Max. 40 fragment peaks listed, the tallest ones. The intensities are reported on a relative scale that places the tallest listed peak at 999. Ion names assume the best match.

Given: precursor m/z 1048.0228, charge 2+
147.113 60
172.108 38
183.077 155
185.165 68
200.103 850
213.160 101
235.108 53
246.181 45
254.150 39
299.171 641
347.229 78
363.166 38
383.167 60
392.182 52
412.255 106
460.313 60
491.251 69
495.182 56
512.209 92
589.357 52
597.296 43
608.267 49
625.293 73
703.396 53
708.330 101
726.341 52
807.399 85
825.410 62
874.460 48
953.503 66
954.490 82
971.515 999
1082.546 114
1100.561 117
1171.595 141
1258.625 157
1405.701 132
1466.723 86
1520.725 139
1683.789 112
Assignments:
* 971.52 = y9
* 200.10 = b2
* 299.17 = b3
* 1258.63 = y12
* 183.08 = b2-NH3
* 1171.60 = y11
* 1520.73 = y14
* 1405.70 = y13
* 1100.56 = y10
* 1082.55 = y10-H2O
* 1683.79 = y15
* 412.26 = b4
* 213.16 = int VL
* 512.21 = int PGNNE
* 954.49 = y9-NH3
* 347.23 = y3
* 625.29 = int PGNNEL
* 491.25 = int VLYD
* 185.17 = int VL-CO
* 953.50 = y9-H2O
* 460.31 = y4
* 147.11 = y1
* 383.17 = int PGNN
* 235.11 = int FS
* 703.40 = y6
* 589.36 = y5
* 392.18 = int LYD
* 874.46 = y8
* 246.18 = y2
* 172.11 = a2
Sequence: AQVLYDFSAEPGNNELTVK
Confidence in the match: almost certain
Next best: nothing close
Molecular formula: C93H143N23O32
Calculated mass: 2094.0269 Da
Precursor mass error: +2.0 ppm
Intensity explained: 89%
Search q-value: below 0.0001
From protein: Sorting nexin (snx9b, A0A8C4GTW9)
Location: 5-23
Protein's organism: Dicentrarchus labrax
Residues whose order the peaks leave open: A1-Q2, G12-N13

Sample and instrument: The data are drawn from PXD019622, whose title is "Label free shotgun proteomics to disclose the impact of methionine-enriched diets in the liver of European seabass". Material from Dicentrarchus labrax was analysed. Sample details: material: liver; time: 85 days of feeding. The peptides result from digestion with trypsin. Data were collected on Q Exactive.